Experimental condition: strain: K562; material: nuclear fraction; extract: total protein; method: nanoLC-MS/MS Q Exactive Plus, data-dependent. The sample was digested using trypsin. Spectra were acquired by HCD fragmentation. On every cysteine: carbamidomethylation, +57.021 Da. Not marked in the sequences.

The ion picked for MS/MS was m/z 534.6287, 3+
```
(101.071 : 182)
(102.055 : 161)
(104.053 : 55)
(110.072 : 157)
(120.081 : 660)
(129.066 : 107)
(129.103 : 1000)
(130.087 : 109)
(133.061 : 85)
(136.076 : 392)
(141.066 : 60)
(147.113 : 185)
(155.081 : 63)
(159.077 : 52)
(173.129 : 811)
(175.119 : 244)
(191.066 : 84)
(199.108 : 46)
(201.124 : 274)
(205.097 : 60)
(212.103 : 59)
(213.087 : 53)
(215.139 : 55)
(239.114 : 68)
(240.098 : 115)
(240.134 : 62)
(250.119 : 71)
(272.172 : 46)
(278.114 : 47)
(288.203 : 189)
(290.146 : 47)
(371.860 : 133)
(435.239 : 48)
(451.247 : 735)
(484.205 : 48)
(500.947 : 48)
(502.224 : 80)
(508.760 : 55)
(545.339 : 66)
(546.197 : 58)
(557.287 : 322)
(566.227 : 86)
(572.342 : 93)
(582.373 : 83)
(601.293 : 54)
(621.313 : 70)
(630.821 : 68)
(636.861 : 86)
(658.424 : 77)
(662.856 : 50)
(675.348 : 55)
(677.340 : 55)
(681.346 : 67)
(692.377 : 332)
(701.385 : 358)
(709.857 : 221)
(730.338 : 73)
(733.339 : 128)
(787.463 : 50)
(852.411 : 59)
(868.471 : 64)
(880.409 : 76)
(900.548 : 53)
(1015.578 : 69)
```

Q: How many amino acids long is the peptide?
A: Residues: 13.

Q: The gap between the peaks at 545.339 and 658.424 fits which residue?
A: The spacing of 113.085 matches leucine or isoleucine (L/I), whose residue mass is 113.084.

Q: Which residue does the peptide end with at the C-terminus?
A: Lysine, K.

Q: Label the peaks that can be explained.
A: Imm-E 102.055, y1-H2O 129.103, y1-NH3 130.087, y1 147.113, a2 173.129, b2 201.124, y12 3+ 500.947, y4 545.339, y9 2+ 572.342, y10 2+ 636.861, y5 658.424, y11-H2O 2+ 692.377, y11 2+ 701.385, y6 787.463, y7 900.548, y8 1015.578

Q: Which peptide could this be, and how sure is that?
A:
1. TVEEKDLEIERLK | almost certain